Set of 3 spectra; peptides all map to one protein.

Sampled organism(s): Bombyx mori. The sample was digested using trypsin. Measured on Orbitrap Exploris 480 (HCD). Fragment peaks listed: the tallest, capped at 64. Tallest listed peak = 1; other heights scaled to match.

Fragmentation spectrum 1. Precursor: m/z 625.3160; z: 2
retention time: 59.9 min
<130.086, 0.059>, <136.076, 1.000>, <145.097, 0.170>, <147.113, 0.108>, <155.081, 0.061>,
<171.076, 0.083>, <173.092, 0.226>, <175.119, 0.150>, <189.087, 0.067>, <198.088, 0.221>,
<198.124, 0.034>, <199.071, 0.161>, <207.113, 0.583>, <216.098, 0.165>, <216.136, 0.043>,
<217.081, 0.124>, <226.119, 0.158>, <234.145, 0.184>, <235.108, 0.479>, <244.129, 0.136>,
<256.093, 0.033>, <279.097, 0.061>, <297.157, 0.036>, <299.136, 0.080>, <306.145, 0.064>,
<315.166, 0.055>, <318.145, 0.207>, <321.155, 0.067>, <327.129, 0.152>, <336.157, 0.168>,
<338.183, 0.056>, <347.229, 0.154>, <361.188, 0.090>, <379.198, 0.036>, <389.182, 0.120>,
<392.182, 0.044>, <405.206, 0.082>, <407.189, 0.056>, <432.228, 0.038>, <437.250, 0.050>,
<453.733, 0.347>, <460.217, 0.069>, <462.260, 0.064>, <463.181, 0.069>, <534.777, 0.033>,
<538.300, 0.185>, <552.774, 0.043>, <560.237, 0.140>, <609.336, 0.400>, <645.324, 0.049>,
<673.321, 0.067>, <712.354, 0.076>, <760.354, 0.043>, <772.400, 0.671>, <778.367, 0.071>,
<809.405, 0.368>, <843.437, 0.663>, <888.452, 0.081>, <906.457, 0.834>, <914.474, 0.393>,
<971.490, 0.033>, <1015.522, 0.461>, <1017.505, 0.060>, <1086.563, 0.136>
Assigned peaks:
* 136.08 = Y immonium
* 145.10 = int AT-CO
* 155.08 = int AT-H2O
* 173.09 = int AT
* 175.12 = y1
* 207.11 = a2
* 226.12 = int ATA-H2O
* 235.11 = b2
* 244.13 = int ATA
* 306.15 = int AAY
* 315.17 = int ATAA
* 318.15 = b3-H2O
* 321.16 = y2-NH3
* 336.16 = b3
* 338.18 = y2
* 379.20 = a4
* 389.18 = b4-H2O
* 407.19 = b4
* 437.25 = y3
* 460.22 = b5-H2O
* 534.78 = y10-H2O^2
* 538.30 = y4
* 609.34 = y5
* 772.40 = y6
* 843.44 = y7
* 914.47 = y8
* 1015.52 = y9
* 1086.56 = y10
Possible identities:
1. YATAAYATVYR, near certain, 99%

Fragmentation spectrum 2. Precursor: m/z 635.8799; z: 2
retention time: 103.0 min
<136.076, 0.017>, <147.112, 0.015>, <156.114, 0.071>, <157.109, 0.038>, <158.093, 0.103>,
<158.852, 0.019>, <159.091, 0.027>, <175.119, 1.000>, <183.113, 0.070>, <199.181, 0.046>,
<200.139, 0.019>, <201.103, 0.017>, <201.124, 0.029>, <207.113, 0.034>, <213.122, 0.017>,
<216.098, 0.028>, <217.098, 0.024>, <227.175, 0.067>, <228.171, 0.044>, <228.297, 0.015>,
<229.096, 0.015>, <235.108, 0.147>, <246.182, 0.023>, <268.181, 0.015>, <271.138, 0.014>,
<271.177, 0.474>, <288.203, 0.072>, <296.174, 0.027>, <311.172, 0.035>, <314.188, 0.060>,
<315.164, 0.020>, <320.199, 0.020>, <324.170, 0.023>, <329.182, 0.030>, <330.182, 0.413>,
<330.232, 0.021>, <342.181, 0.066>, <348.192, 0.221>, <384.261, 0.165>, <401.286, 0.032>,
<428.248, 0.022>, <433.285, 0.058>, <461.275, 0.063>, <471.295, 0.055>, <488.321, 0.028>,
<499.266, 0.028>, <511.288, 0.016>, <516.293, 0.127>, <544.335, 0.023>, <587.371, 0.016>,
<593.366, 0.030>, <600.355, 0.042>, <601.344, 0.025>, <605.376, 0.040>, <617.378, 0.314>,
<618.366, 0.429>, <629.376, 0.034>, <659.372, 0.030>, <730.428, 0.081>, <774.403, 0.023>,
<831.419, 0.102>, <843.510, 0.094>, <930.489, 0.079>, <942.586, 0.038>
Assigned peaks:
* 157.11 = y1-H2O
* 158.09 = y1-NH3
* 175.12 = y1
* 183.11 = b2-H2O
* 201.12 = b2
* 311.17 = b3-H2O
* 315.16 = int SQV
* 329.18 = b3
* 342.18 = int PPF
* 428.25 = b4
* 499.27 = y4-NH3
* 516.29 = y4
* 629.38 = y5
* 730.43 = y6
* 843.51 = y7
* 942.59 = y8
Possible identities:
1. ISQVLTLPPFR, near certain, 99%

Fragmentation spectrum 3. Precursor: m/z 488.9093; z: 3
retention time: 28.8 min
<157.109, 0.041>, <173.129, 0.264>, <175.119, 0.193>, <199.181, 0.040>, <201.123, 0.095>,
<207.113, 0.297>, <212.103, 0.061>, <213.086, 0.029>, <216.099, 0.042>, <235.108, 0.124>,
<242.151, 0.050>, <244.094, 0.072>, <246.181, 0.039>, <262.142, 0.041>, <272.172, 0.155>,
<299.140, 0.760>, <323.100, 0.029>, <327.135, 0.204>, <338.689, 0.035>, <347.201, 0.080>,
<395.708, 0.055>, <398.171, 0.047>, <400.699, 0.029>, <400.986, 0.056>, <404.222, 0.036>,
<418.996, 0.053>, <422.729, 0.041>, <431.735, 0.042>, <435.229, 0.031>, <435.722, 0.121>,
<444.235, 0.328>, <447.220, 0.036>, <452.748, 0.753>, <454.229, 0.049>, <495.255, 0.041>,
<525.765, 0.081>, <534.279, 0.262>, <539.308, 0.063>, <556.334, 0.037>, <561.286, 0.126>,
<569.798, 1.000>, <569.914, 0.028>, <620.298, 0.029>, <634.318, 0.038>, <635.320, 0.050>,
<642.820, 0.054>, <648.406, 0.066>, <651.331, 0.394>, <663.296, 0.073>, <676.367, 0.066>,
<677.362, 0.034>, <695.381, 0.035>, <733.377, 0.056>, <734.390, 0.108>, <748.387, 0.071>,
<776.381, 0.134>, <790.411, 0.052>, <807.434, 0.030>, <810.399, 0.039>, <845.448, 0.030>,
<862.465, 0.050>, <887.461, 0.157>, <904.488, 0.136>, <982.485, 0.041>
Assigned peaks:
* 157.11 = y1-H2O
* 175.12 = y1
* 207.11 = int YA-CO
* 212.10 = int PN
* 235.11 = int YA
* 272.17 = y2
* 299.14 = a2
* 327.14 = b2
* 338.69 = y5-NH3^2
* 347.20 = y5^2
* 395.71 = y6-NH3^2
* 398.17 = b3
* 404.22 = y6^2
* 444.24 = y7-NH3^2
* 452.75 = y7^2
* 525.77 = y8-NH3^2
* 534.28 = y8^2
* 539.31 = y4-NH3
* 556.33 = y4
* 561.29 = y9-NH3^2
* 569.80 = y9^2
* 642.82 = y10-NH3^2
* 651.33 = y10^2
* 676.37 = y5-NH3
* 790.41 = y6-NH3
* 807.43 = y6
* 887.46 = y7-NH3
* 904.49 = y7
Possible identities:
1. YYAYPNHQRPR, near certain, 99%

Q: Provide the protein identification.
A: Histone acetyltransferase type B catalytic subunit (A0A8R2AKD3).

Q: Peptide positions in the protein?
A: YATAAYATVYR (200-210), YYAYPNHQRPR (211-221), ISQVLTLPPFR (222-232).

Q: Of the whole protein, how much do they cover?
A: Together they cover 33 out of 403 residues (8%).